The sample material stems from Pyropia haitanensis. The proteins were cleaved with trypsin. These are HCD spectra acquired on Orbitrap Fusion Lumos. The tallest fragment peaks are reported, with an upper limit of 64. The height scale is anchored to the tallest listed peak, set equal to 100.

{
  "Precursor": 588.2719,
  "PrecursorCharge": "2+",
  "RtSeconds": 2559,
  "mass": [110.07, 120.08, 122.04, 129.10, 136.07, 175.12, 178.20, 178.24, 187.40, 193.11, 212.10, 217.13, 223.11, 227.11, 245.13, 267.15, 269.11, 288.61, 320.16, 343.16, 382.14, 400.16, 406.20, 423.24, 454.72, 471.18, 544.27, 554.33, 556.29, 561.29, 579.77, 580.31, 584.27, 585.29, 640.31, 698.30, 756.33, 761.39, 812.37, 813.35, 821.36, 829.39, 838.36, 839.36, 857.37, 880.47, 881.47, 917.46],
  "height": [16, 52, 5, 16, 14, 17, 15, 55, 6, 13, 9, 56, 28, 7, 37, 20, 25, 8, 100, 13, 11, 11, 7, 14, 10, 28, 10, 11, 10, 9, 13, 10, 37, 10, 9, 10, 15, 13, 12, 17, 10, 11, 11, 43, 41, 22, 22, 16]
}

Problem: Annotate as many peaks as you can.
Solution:
223.11 → y2
320.16 → y3
269.11 → b2
471.18 → b4
584.27 → b5
698.30 → b6
382.14 → b3-18
838.36 → b8-18
839.36 → b8-17
110.07 → Imm-H
120.08 → Imm-F

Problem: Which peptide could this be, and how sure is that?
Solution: HMMALNGTPFG
Probability: 0.99

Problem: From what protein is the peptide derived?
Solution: Uncharacterized protein (I4F81_004043, A0ACC3BUS2, Pyropia yezoensis), residues 104 to 114.